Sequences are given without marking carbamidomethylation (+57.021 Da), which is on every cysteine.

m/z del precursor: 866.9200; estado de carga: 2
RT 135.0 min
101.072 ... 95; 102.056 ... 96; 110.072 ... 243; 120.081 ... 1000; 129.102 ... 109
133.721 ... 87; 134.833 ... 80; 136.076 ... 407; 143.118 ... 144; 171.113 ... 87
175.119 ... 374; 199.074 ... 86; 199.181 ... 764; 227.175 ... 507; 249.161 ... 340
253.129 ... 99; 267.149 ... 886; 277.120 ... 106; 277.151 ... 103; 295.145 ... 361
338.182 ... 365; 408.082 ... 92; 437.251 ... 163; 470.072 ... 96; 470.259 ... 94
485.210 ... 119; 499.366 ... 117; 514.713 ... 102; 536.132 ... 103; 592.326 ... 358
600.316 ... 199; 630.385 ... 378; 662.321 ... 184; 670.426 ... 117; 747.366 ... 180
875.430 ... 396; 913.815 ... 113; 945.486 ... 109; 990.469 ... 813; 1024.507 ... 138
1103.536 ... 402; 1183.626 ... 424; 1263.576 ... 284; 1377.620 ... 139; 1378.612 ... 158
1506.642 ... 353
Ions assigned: immonium Q (101.072), immonium E (102.056), immonium F (120.081), immonium Y (136.076), y1 (175.119), a2 (199.181), b2 (227.175), y2 (338.182), y3 (437.251), b4 (470.259), y4 (600.316), y6 (875.430), y7 (990.469), y8 (1103.536), y9 (1263.576), y10 (1377.620), b11-NH3 (1378.612), y11 (1506.642)
Proposed sequence: LLENCIDQFYVYR
Probability: 0.99
Modifications: only the fixed ones; Molecular formula: C79H117N19O23S; Monoisotopic mass: 1731.8290 Da; Precursor error: -2.1 ppm; Share of listed intensity explained: 55%; Protein's organism: Homo sapiens; Precursor neutral mass: 1731.825 Da; Residues whose order the peaks leave open: Q8-F9

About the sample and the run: The material is from Homo sapiens. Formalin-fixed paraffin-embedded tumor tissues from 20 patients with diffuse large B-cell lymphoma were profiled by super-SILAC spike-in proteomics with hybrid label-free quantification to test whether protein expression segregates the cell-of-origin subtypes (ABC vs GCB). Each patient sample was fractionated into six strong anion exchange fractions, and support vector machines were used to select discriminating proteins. Sample details: material: formalin-fixed paraffin-embedded tumor tissue; clinical group: diffuse large B-cell lymphoma; mixed: patient tumor and super-SILAC cell line standard; extract: tryptic peptides, strong anion exchange fractionation. Digest: trypsin. Fragmentation used: HCD.